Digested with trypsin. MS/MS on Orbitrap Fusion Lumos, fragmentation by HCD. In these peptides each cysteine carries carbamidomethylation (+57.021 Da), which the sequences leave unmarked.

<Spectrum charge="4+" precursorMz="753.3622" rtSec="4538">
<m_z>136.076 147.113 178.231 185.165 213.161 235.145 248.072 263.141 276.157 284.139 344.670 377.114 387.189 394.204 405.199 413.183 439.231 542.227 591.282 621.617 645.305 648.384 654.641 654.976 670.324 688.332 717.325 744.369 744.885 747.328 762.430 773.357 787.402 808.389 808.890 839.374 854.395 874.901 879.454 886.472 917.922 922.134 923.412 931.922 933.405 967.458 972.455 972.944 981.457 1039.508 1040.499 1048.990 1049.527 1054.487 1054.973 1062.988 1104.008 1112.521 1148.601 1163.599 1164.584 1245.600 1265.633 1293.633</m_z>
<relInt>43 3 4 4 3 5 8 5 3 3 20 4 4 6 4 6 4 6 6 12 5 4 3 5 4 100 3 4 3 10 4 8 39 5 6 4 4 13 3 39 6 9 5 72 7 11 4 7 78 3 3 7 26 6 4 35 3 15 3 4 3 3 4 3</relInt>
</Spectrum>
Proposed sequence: SCEINIHGQILHCDANVYVVPWEEK
Confidence: 0.99
Mods: only the fixed ones
Theoretical neutral mass: 3009.4113 Da
Precursor error: +2.8 ppm
Matched peaks:
y1 +K	147.113
y2 +E	276.157
y3 +E	405.199
y4 +W	591.282
y5 +P	688.332
y5++	344.670
y6 +V	787.402
y6++	394.204
y7 +V	886.472
y8 +Y	1049.527
y9 +V	1148.601
b2 +SC	248.072
b3 +E	377.114
b6 +INI	717.325
b7 +H	854.395
b11	1265.633
b14++ +HCD	839.374
b15++ +A	874.901
b16++ +N	931.922
b16+++	621.617
b17++ +V	981.457
b17+++	654.641
b18++ +Y	1062.988
b19++ +V	1112.521
y3-H2O	387.189
y5-H2O	670.324
b13-NH3++	773.357
b16-NH3++	923.412
b17-H2O++	972.455
b17-NH3++	972.944
b19-NH3++	1104.008
internal-VY-CO	235.145
internal-VY	263.141
internal-PW	284.139
internal-PWE	413.183
internal-PWEE	542.227
immonium Y	136.076
b17+++ M+1	654.976